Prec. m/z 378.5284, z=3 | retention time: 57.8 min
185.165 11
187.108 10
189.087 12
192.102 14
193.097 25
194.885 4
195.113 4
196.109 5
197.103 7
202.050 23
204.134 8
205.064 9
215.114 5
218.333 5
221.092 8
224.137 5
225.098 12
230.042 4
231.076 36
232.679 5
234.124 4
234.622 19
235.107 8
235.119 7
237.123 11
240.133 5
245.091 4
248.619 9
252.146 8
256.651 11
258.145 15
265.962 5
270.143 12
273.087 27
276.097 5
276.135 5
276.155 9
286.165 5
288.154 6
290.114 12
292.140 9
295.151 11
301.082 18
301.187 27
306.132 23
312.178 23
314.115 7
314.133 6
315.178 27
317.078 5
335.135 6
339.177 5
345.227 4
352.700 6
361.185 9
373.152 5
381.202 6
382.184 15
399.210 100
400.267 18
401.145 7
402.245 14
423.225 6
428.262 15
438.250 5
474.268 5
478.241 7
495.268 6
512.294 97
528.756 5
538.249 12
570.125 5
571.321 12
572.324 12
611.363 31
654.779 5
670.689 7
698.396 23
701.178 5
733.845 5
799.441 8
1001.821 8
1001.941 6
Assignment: NGYTSVISHR
Confidence: high, 99%
Intensity explained: 34%
Bonds covered: 6 of 9
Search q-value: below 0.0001
Species: Chlorobaculum tepidum
Neutral mass: 1132.563 Da
Order taken from the database: N1-Y3, H9-R10
Labelled peaks:
- y2, 312.178
- y3, 399.210
- y4, 512.294
- y4 2+, 256.651
- y5, 611.363
- y6, 698.396
- y7, 799.441
- b3, 335.135
- y2-NH3, 295.151
- y3-H2O, 381.202
- y3-NH3, 382.184
- y4-NH3, 495.268
- int(TSV-H2O), 270.143
- int(TSV), 288.154

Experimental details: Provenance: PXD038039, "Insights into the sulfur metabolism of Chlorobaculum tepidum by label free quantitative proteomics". Taxon: Chlorobaculum tepidum TLS. Protease for the digest: trypsin. These are HCD spectra.